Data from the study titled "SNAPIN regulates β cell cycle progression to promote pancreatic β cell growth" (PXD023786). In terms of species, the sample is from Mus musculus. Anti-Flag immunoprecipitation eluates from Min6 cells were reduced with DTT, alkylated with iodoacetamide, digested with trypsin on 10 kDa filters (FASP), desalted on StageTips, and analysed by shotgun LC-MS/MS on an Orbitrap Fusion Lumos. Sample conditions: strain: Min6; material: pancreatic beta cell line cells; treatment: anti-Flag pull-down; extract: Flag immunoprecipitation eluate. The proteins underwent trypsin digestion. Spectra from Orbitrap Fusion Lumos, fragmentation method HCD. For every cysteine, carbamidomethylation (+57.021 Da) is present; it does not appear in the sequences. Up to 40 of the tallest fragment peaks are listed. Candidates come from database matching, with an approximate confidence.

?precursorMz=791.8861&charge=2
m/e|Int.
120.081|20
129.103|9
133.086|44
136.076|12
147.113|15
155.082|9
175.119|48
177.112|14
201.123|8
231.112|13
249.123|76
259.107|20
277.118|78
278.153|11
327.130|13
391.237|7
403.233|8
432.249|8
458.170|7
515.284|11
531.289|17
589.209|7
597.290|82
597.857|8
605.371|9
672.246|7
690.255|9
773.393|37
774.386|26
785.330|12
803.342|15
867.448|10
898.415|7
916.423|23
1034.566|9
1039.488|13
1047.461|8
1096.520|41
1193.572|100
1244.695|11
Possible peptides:
  EFLPGGDMMTLLMK 0.99
Modifications: none; Formula: C70H115N15O20S3; Monoisotopic mass: 1581.7605 Da; Mass error: -1.8 ppm; Intensity explained: 58%; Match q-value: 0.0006; Stretches of unproven order: E1-F2, G5-D7, T10-L11
Fragment annotation: immonium F = 120.081 | y1-H2O = 129.103 | y1 = 147.113 | int PG = 155.082 | a2 = 249.123 | b2-H2O = 259.107 | b2 = 277.118 | y2 = 278.153 | int PGGD = 327.130 | y3 = 391.237 | int PGGDM = 458.170 | int PGGDMM = 589.209 | y11++ = 597.290 | y5 = 605.371 | y7 = 867.448 | y10 = 1096.520 | y11 = 1193.572